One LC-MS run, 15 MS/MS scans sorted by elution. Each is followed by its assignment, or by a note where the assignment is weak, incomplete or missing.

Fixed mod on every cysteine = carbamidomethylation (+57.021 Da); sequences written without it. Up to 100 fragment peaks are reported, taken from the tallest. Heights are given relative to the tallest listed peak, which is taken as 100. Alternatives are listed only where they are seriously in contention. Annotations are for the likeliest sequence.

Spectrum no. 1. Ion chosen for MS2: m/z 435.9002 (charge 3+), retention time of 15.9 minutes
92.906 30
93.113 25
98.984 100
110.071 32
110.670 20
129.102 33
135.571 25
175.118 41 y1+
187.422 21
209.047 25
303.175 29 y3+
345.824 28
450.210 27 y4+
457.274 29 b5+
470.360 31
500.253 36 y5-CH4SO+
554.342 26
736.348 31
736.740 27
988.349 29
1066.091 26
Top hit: KGAVTIATNM(+15.99)AGR
Chance of being right: 90%
Theoretical neutral mass: 1304.6871 Da
Precursor error: -6.3 ppm
Bond coverage: 4 of 12
Order not shown by the fragments: K1-T5, I6-N9, A11-G12

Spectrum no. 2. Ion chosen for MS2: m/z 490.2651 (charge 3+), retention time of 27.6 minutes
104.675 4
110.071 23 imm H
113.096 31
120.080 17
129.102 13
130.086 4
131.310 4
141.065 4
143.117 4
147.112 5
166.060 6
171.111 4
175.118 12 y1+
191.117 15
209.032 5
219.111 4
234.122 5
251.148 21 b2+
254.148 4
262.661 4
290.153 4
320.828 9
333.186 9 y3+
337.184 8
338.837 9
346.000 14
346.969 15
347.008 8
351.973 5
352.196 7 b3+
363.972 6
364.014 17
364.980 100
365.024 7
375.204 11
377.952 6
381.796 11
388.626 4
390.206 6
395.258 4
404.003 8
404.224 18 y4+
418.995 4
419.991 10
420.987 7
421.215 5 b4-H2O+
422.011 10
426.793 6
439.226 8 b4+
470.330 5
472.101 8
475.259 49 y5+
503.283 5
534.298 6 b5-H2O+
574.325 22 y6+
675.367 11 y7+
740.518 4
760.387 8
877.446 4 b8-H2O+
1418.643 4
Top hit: LHTSLNQTVAATGR
Chance of being right: 99%
Theoretical neutral mass: 1467.7794 Da
Precursor error: -4.0 ppm
Bond coverage: 9 of 13
Order not shown by the fragments: L1-H2, L5-Q7, T12-G13

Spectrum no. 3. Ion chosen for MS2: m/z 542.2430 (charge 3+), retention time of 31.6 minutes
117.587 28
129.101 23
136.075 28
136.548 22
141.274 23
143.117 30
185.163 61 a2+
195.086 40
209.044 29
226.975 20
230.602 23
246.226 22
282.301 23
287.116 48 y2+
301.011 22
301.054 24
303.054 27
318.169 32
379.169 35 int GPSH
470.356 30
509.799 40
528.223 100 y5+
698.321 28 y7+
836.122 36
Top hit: LVGHDGM(+15.99)GGSGLGPSHM
Chance of being right: 60%

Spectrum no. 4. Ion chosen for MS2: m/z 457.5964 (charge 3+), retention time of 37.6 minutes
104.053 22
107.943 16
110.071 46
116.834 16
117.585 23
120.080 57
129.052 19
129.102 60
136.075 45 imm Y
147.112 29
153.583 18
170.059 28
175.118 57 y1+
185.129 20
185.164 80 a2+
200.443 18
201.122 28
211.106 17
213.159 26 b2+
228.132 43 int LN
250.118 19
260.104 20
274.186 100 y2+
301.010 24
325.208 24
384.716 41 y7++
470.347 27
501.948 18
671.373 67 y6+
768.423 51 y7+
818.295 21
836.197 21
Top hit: VLLNYPPGKDVR
Chance of being right: 90%
Theoretical neutral mass: 1369.7718 Da
Precursor error: -3.2 ppm
Bond coverage: 5 of 11
Order not shown by the fragments: V1-L2, L3-Y5, P7-D10

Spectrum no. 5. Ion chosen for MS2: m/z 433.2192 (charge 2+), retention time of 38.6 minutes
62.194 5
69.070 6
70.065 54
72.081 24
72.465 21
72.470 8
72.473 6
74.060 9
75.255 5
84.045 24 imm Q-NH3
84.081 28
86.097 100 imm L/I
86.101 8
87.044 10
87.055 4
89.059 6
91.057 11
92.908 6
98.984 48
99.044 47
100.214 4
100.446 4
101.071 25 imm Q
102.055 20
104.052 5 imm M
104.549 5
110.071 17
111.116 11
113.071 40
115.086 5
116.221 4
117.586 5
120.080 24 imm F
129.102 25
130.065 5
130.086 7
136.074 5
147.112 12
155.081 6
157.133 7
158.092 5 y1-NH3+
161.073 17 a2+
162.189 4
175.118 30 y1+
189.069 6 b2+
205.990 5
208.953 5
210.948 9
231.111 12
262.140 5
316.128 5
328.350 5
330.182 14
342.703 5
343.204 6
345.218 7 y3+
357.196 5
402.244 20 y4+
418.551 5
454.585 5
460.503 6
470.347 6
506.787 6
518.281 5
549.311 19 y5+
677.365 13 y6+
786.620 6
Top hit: GMQFGGLR
Chance of being right: 99%
Theoretical neutral mass: 864.4276 Da
Precursor error: -4.3 ppm
Bond coverage: 5 of 7
Order not shown by the fragments: G1-M2, G6-L7

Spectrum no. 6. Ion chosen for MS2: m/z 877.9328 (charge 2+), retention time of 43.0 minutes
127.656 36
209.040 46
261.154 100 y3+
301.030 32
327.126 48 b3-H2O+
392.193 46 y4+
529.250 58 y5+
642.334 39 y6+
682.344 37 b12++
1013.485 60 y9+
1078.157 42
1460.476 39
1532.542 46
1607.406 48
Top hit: ETNQGLVHAYIHMGGK
Chance of being right: 90%
Theoretical neutral mass: 1753.8570 Da
Precursor error: -3.4 ppm
Bond coverage: 5 of 15
Order not shown by the fragments: E1-V7, H8-Y10, G14-K16

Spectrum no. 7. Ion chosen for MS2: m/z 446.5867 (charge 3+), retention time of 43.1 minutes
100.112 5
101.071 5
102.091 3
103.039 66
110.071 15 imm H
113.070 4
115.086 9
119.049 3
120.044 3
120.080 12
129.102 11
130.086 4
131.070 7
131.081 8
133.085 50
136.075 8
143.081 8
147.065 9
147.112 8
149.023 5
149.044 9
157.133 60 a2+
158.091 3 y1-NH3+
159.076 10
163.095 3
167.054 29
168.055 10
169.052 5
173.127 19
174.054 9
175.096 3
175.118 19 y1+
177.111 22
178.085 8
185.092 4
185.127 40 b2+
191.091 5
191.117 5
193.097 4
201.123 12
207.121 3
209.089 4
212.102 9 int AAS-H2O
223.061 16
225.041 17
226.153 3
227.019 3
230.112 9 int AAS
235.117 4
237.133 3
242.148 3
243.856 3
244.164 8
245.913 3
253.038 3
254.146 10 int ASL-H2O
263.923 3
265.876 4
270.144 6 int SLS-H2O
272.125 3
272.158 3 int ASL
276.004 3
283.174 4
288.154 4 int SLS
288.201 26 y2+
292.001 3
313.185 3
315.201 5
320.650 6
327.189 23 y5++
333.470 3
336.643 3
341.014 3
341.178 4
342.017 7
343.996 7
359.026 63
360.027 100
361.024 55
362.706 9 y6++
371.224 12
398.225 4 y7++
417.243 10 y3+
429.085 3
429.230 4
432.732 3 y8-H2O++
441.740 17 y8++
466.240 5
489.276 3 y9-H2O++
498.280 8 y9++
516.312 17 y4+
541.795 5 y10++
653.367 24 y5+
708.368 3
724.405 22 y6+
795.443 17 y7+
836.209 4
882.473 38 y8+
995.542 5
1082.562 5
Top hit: LAASLSAAHVEIR
Chance of being right: 99%
Theoretical neutral mass: 1336.7463 Da
Precursor error: -6.0 ppm
Bond coverage: 11 of 12
Order not shown by the fragments: L1-A2

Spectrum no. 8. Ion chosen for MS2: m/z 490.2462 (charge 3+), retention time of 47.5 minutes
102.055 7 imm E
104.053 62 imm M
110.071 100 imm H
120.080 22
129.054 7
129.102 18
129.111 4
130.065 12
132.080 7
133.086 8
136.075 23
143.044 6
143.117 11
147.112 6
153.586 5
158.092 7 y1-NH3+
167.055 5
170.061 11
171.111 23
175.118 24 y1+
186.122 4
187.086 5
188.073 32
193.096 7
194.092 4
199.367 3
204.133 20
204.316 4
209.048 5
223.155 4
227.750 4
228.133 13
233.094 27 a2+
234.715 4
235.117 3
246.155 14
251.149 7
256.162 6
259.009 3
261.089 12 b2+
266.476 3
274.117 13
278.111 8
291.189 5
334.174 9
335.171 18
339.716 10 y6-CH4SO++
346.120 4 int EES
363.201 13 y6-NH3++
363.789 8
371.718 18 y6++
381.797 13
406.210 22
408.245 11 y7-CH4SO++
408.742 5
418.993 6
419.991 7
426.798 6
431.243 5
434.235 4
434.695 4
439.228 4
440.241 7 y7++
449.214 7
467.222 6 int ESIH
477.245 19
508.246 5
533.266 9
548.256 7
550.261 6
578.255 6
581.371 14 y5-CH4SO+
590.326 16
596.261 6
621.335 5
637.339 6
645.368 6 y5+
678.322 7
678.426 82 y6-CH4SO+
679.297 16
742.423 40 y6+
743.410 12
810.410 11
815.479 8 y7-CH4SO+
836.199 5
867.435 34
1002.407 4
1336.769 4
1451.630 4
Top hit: MEESIHPPM(+15.99)IIR
Chance of being right: 90%
Theoretical neutral mass: 1467.7214 Da
Precursor error: -3.2 ppm
Bond coverage: 5 of 11
Order not shown by the fragments: M1-E2, E3-I5, P8-I11
Further peaks fit a co-eluting peptide: LGGYLAAMGK [z=2] - y1+ 147.112, b2+ 171.111, y2+ 204.133, b3+ 228.133, y3+ 335.171, y4+ 406.210, y5+ 477.245, y6+ 590.326, y8+ 810.410, y9+ 867.435

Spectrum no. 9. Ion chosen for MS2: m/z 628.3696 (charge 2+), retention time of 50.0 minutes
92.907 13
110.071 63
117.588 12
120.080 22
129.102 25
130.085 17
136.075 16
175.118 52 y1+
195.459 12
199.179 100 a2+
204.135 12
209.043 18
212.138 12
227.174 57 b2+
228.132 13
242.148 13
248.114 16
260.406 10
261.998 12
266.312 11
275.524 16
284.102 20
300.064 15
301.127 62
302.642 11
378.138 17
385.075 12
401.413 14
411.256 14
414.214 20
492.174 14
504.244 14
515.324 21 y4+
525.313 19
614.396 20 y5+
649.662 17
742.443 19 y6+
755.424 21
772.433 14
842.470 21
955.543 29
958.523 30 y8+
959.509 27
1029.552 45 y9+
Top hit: LLASEQVIQVR
Chance of being right: 99%
Theoretical neutral mass: 1254.7296 Da
Precursor error: -3.9 ppm
Bond coverage: 6 of 10
Order not shown by the fragments: S4-E5, I8-V10

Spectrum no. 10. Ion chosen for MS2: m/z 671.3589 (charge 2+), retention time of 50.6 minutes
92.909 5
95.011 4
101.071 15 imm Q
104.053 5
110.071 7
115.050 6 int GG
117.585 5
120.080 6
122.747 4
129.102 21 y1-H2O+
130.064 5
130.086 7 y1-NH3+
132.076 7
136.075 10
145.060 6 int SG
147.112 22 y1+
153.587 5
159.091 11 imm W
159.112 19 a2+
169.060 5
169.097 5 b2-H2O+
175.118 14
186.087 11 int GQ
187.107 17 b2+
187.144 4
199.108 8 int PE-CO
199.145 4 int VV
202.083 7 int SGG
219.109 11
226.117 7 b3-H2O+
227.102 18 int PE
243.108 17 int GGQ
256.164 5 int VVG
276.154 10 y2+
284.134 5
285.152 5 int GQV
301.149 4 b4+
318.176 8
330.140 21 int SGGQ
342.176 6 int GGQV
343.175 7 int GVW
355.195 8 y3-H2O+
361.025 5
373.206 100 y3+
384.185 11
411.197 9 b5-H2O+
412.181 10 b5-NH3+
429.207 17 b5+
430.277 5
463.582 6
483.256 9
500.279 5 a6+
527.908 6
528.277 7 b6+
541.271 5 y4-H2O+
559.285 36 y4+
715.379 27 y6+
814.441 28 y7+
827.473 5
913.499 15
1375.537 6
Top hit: VSGGQVVGVWPEK
Chance of being right: 99%
Theoretical neutral mass: 1340.7089 Da
Precursor error: -4.2 ppm
Bond coverage: 9 of 12
Order not shown by the fragments: V1-S2, G8-V9

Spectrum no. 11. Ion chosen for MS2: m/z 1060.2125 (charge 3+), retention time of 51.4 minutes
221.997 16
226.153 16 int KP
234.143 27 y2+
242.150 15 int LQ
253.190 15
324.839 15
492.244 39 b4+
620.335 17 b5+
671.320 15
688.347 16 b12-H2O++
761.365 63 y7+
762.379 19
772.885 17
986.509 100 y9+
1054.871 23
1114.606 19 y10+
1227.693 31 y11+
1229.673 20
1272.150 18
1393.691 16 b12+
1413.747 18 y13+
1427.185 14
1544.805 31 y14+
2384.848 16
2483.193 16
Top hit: KFTDKQSETQTVLQMADLKPKPATEESK
Chance of being right: 90%
Theoretical neutral mass: 3177.6227 Da
Precursor error: -2.2 ppm
Bond coverage: 10 of 27
Order not shown by the fragments: K1-D4, Q6-V12, L13-Q14, A16-D17, P20-K21, P22-E26, S27-K28

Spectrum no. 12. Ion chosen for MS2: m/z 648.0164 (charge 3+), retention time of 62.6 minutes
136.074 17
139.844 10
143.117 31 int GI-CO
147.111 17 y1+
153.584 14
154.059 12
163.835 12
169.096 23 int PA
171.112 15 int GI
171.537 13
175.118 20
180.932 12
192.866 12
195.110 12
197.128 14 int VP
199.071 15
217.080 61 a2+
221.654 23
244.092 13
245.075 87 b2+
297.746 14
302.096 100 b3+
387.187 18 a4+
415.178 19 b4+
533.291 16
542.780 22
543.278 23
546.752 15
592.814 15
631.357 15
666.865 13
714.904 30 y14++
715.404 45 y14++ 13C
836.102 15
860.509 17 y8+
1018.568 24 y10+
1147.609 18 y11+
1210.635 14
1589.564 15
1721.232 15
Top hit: DEGIVPALESAHAVAHVVK
Chance of being right: 90%
Theoretical neutral mass: 1941.0320 Da
Precursor error: -2.4 ppm
Bond coverage: 8 of 18
Order not shown by the fragments: D1-E2, P6-L8, S10-A11, H12-V18

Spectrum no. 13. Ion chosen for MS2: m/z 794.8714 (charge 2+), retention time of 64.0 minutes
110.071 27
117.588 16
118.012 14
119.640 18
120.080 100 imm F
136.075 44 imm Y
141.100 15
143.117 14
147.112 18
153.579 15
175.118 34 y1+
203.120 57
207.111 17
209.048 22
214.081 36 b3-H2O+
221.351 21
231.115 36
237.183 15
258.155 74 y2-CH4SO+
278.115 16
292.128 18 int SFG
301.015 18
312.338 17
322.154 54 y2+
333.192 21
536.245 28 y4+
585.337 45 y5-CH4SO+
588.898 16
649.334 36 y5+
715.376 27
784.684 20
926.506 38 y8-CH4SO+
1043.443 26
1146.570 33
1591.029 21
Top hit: GSSFGYNNLIVDM(+15.99)R
Chance of being right: 90%
Theoretical neutral mass: 1587.7351 Da
Precursor error: -4.3 ppm
Bond coverage: 4 of 13
Order not shown by the fragments: G1-L9, V11-D12

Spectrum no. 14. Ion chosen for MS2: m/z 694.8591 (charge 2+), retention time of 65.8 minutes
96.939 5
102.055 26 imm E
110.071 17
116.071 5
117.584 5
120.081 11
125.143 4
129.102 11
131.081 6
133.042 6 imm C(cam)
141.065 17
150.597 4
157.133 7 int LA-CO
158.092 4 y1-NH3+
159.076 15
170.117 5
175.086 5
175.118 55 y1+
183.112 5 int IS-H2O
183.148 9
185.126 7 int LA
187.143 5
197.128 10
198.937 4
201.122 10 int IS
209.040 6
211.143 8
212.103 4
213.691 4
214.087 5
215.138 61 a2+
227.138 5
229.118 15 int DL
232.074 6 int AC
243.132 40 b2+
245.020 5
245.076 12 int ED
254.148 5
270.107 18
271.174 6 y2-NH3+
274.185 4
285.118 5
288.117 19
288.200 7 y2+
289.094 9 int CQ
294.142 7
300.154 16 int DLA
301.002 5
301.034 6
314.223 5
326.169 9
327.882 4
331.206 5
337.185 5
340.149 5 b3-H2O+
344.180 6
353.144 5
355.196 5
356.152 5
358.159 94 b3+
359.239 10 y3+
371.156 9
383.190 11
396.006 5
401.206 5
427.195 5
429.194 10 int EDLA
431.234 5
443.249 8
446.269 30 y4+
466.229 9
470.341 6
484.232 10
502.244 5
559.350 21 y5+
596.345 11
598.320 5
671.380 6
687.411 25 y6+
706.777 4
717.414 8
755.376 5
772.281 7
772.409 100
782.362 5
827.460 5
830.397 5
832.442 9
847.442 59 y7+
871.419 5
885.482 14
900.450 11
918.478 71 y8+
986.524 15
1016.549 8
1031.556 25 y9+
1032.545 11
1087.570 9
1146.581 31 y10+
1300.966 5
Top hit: LEDLACQISAIR
Chance of being right: 99%
Theoretical neutral mass: 1387.7129 Da
Precursor error: -6.7 ppm
Bond coverage: 10 of 11
Order not shown by the fragments: L1-E2
Further peaks fit a co-eluting peptide: GTELTIPIMAQGR [z=2] - b2+ 159.076, b3+ 288.117, y4+ 431.234, b5+ 502.244, y7+ 772.409

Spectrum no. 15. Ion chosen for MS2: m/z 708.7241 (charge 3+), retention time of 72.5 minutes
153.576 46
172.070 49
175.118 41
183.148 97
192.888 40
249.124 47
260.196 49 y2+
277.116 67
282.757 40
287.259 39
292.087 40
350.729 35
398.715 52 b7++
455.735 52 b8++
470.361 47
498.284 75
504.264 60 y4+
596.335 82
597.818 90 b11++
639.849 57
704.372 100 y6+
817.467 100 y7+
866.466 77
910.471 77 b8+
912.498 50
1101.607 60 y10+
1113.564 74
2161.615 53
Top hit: KRGPELDNIGNLLTVDEIK
Chance of being right: 90%
Theoretical neutral mass: 2123.1586 Da
Precursor error: -3.8 ppm
Bond coverage: 8 of 18
Order not shown by the fragments: K1-D7, G10-N11, T14-V15, D16-E17, I18-K19

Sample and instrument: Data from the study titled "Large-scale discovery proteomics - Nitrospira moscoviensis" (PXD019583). Species sampled: Nitrospira moscoviensis. Sample details: run type: fraction series; strain: M-1; genome: NZ_CP011801.1; material: cells; medium: NOB mineral salts medium with nitrite; setting: membrane bioreactor, steady state; extract: soluble protein fraction, high pH reversed-phase fractionated; fraction: high pH fraction 5. The digestion used trypsin. The instrument was Q Exactive.